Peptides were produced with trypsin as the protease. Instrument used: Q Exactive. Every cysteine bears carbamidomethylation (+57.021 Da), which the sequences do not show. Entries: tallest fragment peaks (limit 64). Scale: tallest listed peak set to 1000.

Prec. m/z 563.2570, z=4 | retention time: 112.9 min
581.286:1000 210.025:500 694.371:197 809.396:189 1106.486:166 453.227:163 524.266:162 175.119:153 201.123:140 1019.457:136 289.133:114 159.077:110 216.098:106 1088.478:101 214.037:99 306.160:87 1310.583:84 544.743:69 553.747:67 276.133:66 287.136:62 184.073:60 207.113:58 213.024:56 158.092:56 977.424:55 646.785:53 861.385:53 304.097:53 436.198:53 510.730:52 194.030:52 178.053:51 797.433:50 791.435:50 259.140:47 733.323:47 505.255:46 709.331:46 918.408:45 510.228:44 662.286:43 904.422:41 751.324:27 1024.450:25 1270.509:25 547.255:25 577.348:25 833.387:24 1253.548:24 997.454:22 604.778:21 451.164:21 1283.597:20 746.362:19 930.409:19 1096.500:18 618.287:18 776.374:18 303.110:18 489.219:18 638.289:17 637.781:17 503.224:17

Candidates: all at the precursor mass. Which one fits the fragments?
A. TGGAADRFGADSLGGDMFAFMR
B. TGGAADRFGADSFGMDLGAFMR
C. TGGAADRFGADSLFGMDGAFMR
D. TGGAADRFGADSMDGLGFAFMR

Option: B; peptide: TGGAADRFGADSFGMDLGAFMR. The counts of b and y ions that match are 14 for A, 20 for B, 15 for C and 14 for D.

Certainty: 99%
Peak assignments: y1-17 = 158.092; b2 = 159.077; y1 = 175.119; b3 = 216.098; a4 = 259.140; FGA internal = 276.133; b4 = 287.136; y2-17 = 289.133; GMD internal = 304.097; y2 = 306.160; y3-17 = 436.198; FGMD internal = 451.164; y3 = 453.227; b11^2+ = 510.228; b11^2+ M+1 = 510.730; y4 = 524.266; b12-18^2+ = 544.743; b12^2+ = 553.747; y5 = 581.286; b14-18^2+ = 646.785; y6 = 694.371; b8 = 776.374; y7 = 809.396; b9 = 833.387; b10 = 904.422; y9 = 997.454; b11 = 1019.457; b12-18 = 1088.478; b12 = 1106.486; b13 = 1253.548; b14 = 1310.583